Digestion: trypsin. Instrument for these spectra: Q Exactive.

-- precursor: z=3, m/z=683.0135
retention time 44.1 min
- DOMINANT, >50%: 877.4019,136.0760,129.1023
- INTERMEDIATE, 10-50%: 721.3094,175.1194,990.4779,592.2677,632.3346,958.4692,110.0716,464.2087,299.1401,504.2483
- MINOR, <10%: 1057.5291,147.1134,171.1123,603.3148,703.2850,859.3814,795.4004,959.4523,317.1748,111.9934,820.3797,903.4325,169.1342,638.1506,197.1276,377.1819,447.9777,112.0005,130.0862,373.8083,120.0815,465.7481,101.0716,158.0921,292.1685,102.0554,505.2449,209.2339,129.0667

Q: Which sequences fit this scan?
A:
1) YYKPVSGYVLGVEQSSDR (confident)

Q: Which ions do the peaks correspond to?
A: 877.4019 -> y8, 136.0760 -> Y immonium, 721.3094 -> y6, 175.1194 -> y1, 990.4779 -> y9, 592.2677 -> y5, 958.4692 -> b8, 464.2087 -> y4, 299.1401 -> a2, 504.2483 -> internal PVSGY, 1057.5291 -> b9, 171.1123 -> internal LG, 603.3148 -> internal PVSGYV, 859.3814 -> y8-H2O, 795.4004 -> b7, 317.1748 -> b5-H2O(2+), 820.3797 -> y7, 169.1342 -> internal PV-CO, 197.1276 -> internal PV, 377.1819 -> y3, 101.0716 -> Q immonium, 158.0921 -> y1-NH3, 102.0554 -> E immonium